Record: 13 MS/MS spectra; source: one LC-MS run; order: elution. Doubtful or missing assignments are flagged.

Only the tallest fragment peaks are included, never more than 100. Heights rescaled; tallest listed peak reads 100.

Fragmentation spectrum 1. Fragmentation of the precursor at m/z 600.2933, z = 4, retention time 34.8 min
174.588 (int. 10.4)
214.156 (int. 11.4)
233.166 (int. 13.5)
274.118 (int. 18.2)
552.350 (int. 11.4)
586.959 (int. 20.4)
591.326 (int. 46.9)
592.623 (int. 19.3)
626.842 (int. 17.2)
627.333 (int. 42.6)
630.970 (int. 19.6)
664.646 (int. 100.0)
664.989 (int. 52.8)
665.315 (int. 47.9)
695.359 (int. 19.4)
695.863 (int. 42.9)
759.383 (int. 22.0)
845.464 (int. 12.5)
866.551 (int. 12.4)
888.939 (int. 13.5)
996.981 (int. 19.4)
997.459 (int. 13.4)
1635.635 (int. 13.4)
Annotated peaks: {"591.33": "y10^2", "626.84": "y11^2 +A", "695.36": "y12^2 +H", "759.38": "y13^2 +Q", "592.62": "y15^3 +EE", "630.97": "y16^3 +D", "664.65": "y17^3 +T", "274.12": "b3-H2O", "695.86": "y12^2 13C"}
Suggested sequence: GSFITDEEQHAC(+57.02)PRPAPQLSR at M+2
Confidence: 0.90
Calculated monoisotopic mass: 2395.1339 Da
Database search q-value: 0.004

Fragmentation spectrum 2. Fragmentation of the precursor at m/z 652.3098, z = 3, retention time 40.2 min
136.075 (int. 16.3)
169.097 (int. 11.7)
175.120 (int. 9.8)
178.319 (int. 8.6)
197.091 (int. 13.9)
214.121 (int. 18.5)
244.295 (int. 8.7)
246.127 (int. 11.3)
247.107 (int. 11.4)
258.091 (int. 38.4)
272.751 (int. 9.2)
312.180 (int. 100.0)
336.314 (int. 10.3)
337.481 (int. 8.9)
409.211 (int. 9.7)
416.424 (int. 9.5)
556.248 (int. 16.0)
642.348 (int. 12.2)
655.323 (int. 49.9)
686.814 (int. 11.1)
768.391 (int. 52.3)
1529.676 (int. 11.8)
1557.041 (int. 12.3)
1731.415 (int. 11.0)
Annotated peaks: {"175.12": "y1 +R", "312.18": "y2 +H", "556.25": "y4 +ED", "655.32": "y5 +V", "214.12": "b2 +VN", "197.09": "b2-NH3", "258.09": "int PC(+57.02)"}
Suggested sequence: VNPC(+57.02)LN(+0.98)GGTC(+57.02)LLVEDHR
Confidence: 0.85
Calculated monoisotopic mass: 1953.9037 Da
Precursor mass error: +2.0 ppm

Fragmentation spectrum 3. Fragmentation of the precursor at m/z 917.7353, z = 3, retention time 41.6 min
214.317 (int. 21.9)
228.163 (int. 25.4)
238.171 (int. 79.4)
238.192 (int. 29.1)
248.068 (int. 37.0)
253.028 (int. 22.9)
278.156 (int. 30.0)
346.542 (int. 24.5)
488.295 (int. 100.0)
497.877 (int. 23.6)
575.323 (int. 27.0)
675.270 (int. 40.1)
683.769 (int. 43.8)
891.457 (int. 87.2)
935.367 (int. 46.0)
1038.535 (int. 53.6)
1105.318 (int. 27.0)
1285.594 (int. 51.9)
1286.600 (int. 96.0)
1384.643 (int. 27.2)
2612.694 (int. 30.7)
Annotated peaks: {"278.16": "y2 +MK", "488.30": "y4 +PL", "575.32": "y5 +S", "891.46": "y8 +STQ", "1038.54": "y9 +F", "1285.59": "y11 +SC(+57.02)", "1384.64": "y12 +V", "935.37": "b7", "683.77": "b11^2", "675.27": "b11-NH3^2", "1286.60": "y11 13C"}
Suggested sequence: TLREC(+57.02)C(+57.02)DTQDSVSC(+57.02)FSTQSPLMK at M+1
Confidence: 0.90
Calculated monoisotopic mass: 2749.1816 Da
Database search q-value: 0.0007

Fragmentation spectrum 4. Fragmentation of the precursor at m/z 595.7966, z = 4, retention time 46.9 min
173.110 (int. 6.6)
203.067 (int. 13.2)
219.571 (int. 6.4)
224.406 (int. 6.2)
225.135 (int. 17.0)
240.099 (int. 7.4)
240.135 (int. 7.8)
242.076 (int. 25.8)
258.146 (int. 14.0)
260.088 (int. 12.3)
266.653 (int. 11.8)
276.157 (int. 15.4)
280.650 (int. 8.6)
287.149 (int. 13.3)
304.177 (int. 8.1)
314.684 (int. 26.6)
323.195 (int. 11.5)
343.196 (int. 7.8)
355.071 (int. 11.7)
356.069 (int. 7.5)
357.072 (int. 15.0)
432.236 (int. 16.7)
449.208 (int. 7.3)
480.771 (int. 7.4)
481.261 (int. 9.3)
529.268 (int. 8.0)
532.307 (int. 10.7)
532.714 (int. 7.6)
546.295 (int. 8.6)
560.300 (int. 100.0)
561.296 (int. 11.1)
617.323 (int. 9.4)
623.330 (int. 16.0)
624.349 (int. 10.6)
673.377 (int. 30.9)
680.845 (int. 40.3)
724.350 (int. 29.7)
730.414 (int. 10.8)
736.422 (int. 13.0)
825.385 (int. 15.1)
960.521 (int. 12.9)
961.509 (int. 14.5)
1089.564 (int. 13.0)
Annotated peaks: {"276.16": "y2 +EK", "623.33": "y5 +SFL", "736.42": "y6 +L", "960.52": "y8 +SH", "480.77": "y8^2", "1089.56": "y9 +E", "680.85": "y12^2 +GDV", "724.35": "y13^2 +S", "825.39": "y15^2 +SD", "304.18": "b2 +FR", "432.24": "b3 +Q", "560.30": "b4 +Q", "280.65": "b4^2", "673.38": "b5 +L", "258.15": "y2-H2O", "287.15": "b2-NH3", "203.07": "int SD", "242.08": "int GSD-H2O", "260.09": "int GSD"}
Suggested sequence: FRQQLGSDSGDVESHLSFLEK at M+1
Confidence: 0.99
Calculated monoisotopic mass: 2378.1503 Da
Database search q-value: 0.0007

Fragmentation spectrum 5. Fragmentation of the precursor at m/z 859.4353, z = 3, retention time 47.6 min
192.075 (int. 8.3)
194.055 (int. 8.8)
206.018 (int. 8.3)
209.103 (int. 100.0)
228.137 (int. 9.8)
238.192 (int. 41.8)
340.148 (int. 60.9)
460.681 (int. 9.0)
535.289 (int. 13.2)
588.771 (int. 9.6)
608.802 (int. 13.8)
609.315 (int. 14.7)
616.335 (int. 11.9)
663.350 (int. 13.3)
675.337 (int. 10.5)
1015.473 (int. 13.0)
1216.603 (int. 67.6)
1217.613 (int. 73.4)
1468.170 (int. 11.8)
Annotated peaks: {"535.29": "y5", "663.35": "y7 +GA", "1216.60": "y13", "608.80": "y13^2", "209.10": "b2 +AH", "340.15": "b3 +M", "1217.61": "y13 13C"}
Suggested sequence: AHMVTLDYTVQVPGAGRDGAPGFSK at M+2
Confidence: 0.60

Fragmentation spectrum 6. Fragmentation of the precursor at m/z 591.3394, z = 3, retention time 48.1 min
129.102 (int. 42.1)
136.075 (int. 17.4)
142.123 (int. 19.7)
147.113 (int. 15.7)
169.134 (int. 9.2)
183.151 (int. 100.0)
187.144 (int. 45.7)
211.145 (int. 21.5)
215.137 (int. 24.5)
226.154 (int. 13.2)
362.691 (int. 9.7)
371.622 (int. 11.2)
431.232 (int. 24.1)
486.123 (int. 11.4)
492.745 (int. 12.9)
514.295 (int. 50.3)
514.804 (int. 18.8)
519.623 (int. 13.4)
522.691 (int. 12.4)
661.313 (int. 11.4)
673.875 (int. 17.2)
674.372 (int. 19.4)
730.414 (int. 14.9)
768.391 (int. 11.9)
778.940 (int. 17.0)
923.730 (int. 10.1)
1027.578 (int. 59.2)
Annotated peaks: {"147.11": "y1 +K", "1027.58": "y9", "514.30": "y9^2", "673.88": "y12^2 +GYV", "730.41": "y13^2 +I", "778.94": "y14^2 +P", "215.14": "b2 +LT", "129.10": "y1-H2O", "187.14": "a2", "183.15": "int PI-CO", "211.15": "int PI", "226.15": "int PK", "431.23": "int PIGY", "136.08": "imm. Y", "674.37": "y12^2 13C"}
Suggested sequence: LTPIGYVPKEDALNLK at M+1
Confidence: 0.90
Calculated monoisotopic mass: 1769.9927 Da
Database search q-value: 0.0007

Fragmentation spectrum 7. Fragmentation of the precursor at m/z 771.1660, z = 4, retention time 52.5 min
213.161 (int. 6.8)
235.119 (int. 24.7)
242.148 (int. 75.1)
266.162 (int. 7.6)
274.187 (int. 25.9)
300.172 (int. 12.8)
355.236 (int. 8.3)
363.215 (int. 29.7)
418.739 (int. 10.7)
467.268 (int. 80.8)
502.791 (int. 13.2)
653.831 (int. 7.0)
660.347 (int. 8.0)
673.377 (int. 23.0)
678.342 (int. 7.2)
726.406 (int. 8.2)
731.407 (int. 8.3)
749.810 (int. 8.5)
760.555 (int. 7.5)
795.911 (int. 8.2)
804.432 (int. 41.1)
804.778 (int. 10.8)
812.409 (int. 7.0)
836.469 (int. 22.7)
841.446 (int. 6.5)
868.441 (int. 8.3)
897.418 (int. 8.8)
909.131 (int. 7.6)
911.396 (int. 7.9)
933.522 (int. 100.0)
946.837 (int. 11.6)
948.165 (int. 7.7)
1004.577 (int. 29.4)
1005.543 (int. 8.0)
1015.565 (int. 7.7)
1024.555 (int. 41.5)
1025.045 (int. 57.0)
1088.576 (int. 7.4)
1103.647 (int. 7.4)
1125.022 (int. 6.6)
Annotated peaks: {"274.19": "y2 +VR", "836.47": "y7", "418.74": "y7^2", "933.52": "y8 +P", "467.27": "y8^2", "1004.58": "y9 +A", "502.79": "y9^2", "1103.65": "y10 +V", "673.38": "y12^2 +IE", "1024.56": "y18^2", "1088.58": "y19^2 +K", "909.13": "y23^3", "946.84": "y24^3 +L", "242.15": "b3 +AAV", "355.24": "b4 +L", "213.16": "int VL", "235.12": "int PH", "266.16": "int HK", "300.17": "int LW", "363.22": "int PHK", "660.35": "int PPKAHE"}
Suggested sequence: AAVLWEPHKPFTIEDIEVAPPKAHEVR at M+2
Confidence: 0.90
Calculated monoisotopic mass: 3078.6291 Da
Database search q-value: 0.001

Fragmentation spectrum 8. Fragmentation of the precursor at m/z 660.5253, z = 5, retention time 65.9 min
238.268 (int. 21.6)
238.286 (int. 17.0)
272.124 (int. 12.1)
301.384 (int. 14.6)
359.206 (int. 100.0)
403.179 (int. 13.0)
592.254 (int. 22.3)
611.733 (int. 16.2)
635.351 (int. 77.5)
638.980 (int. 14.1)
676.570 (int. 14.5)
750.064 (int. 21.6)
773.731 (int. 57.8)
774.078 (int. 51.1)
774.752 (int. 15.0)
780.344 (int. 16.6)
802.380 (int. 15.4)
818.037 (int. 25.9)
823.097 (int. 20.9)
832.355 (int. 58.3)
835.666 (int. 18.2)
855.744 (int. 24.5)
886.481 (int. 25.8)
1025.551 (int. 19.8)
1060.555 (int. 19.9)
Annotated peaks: {"359.21": "y3 +PSR", "635.35": "y5 +YI", "886.48": "y15^2", "750.06": "y19^3", "773.73": "y20^3 +A", "832.36": "b7", "272.12": "int AEA"}
Suggested sequence: LDHSTDYFAEAFEHNGRPYSLLVYIPSR at M+1
Confidence: 0.45
Alternatives: LDHSTDYFAEAFEHN(+0.98)GRPYSLLVYIPSR (0.15)
Either deamidation, or the instrument picked a heavier isotope.

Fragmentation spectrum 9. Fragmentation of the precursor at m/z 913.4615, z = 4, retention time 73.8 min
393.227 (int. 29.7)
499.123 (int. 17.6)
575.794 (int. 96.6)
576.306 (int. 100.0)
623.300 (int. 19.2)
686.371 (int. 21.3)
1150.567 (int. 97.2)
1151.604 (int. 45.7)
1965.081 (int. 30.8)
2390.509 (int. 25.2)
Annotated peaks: {"393.23": "y3 +FAR", "1150.57": "y10", "575.79": "y10^2"}
Suggested sequence: C(+57.02)LGELIC(+57.02)TLNAAKLPADTEVVC(+57.02)APPTAYIDFAR at M+1
Confidence: 0.60

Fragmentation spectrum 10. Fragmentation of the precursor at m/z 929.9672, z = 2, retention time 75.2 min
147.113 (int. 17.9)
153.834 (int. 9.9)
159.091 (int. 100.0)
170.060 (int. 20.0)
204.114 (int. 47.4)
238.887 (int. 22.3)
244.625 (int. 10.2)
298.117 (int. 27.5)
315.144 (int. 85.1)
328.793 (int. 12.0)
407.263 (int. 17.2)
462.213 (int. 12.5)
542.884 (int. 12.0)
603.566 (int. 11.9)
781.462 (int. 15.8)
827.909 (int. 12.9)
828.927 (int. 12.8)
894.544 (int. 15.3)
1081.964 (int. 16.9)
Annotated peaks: {"147.11": "y1 +K", "407.26": "y3 +FL", "781.46": "y7", "894.54": "y8 +I", "315.14": "b2 +WQ", "462.21": "b3 +F", "827.91": "y16-NH3^2", "298.12": "b2-NH3", "159.09": "imm. W"}
Suggested sequence: WQFASDGGDIGFGIFLK at M+1
Confidence: 0.90
Calculated monoisotopic mass: 1856.9097 Da
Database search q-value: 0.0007

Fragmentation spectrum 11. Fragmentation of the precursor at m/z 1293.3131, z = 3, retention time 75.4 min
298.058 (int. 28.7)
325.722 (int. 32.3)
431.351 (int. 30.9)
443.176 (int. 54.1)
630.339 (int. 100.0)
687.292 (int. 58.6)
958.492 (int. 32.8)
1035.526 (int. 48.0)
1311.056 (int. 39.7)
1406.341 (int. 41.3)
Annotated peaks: {"630.34": "y5", "1035.53": "y8 +YLE", "443.18": "b4", "687.29": "b6 +PF"}
Suggested sequence: SPEEPFPVQLDLTTNPQGDTLDVSFLYLEPEEKK at M+2
Confidence: 0.55

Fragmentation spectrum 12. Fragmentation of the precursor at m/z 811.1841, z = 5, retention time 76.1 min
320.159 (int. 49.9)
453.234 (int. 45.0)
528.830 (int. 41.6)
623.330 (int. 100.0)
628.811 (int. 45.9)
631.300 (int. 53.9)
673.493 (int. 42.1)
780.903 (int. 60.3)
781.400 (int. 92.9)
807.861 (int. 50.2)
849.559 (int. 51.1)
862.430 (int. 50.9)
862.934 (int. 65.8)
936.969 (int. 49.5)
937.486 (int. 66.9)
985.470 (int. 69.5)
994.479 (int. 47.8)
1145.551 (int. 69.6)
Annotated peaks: {"623.33": "y5", "937.49": "y8 +TNV", "780.90": "y14^2", "862.43": "y15^2 +Y", "320.16": "b3 +AFT", "628.81": "y11-NH3^2", "781.40": "y14^2 13C", "862.93": "y15^2 13C"}
Suggested sequence: AFTSQ(+0.98)ASATMHLPATIGDYTDFYSSLQHATNVGIMFR at M+1
Confidence: 0.30
Alternatives: AFTSQASATMHLPATIGDYTDFYSSLQHATNVGIMFR at M+2 (0.25); AFTSQASATMHLPATIGDYTDFYSSLQ(+0.98)HATNVGIMFR at M+1 (0.05)
Either deamidation, or the instrument picked a heavier isotope.

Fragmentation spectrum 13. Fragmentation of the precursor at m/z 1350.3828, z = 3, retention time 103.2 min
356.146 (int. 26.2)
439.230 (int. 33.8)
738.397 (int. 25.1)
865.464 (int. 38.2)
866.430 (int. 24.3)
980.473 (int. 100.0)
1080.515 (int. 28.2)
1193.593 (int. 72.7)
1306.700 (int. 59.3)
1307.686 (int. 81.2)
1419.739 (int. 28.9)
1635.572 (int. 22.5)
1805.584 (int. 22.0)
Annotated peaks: {"439.23": "y3 +YTR", "865.46": "y8", "980.47": "y9 +D", "1193.59": "y11 +NV", "1306.70": "y12 +I", "1419.74": "y13 +L", "738.40": "b7", "356.15": "int PEE"}
Suggested sequence: VGLPEEISPLVC(+57.02)FLLSPAASFITGQLINVDGGQALYTR at M+3
Confidence: 0.55

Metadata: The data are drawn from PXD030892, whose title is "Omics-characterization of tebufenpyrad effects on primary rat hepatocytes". In terms of species, the sample is from Rattus norvegicus. The study examines how the pesticide and mitochondrial complex I inhibitor tebufenpyrad affects liver cells using proteomics. Primary rat hepatocytes were exposed for 24 hours to tebufenpyrad or a DMSO solvent control in triplicate, and both cell lysates and culture media (secretome) were analysed. The sample: treatment: vehicle (DMSO); dose: 0 µM (1% DMSO); time: 24 h. Enzyme used for proteolysis: trypsin. Instrument for these spectra: Q Exactive.